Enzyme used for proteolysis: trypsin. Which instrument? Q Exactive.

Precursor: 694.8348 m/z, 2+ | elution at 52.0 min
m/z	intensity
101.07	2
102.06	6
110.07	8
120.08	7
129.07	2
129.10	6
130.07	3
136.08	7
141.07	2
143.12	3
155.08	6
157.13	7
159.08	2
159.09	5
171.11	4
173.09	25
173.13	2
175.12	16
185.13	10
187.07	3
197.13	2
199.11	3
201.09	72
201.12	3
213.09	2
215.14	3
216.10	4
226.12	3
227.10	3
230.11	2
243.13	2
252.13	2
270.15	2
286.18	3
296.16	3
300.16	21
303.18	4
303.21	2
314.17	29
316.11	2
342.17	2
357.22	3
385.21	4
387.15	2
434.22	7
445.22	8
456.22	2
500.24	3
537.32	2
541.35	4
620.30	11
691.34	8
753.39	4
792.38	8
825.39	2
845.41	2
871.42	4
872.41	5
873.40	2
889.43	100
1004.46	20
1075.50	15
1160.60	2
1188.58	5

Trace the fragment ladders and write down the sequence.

Precursor m/z 694.8348 at 2+ works out to 1387.655 Da neutral mass.

y series from the C-terminal end, starting value H2O + H+ (19.018):
y1 175.12: +156.10 = R
y2 303.18: +128.06 = Q
y3 434.22: +131.04 = M
y4 620.30: +186.08 = W
y5 691.34: +71.04 = A
y6 792.38: +101.04 = T
y7 889.43: +97.05 = P
y8 1004.46: +115.03 = D
y9 1075.50: +71.04 = A
y10 1188.58: +113.08 = L/I
Subtracting the last y ion from MH+: 200.08 = possibly A + E

b ladder as read from the N-terminus, with a proton (1.007) as the base:
b2 201.09: +200.08 = possibly A + E
b3 314.17: +113.08 = L/I
b4 385.21: +71.04 = A
b5 500.24: +115.03 = D

These steps get as far as <gap 200.08>LADPTAWMQR, leaving the gaps open. L = Leu or Ile.

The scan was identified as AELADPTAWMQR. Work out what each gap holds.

The gap of 200.08 is AE, calculated 200.080.
Total: 1387.655 Da calculated, 1387.655 Da from the precursor.

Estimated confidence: 99%
Ions assigned:
y7	889.43
b2	201.09
b3	314.17
a2	173.09
LAD internal	300.16
y8	1004.46
y1	175.12
y9	1075.50
y4	620.30
LA internal	185.13
y7++	445.22
y5	691.34
y6	792.38
y3	434.22
LA-CO internal	157.13
imm. E	102.06
y10	1188.58
y7-NH3	872.41
imm. W	159.09
PT-CO internal	171.11
y2	303.18
b4	385.21
y7-H2O	871.42
EL-CO internal	215.14
b3-H2O	296.16
b5	500.24
AD internal	187.07
PT internal	199.11
a4	357.22
imm. Q	101.07
EL internal	243.13
DP internal	213.09
AD-CO internal	159.08
PTA internal	270.15
PTAW internal	456.22
PTA-H2O internal	252.13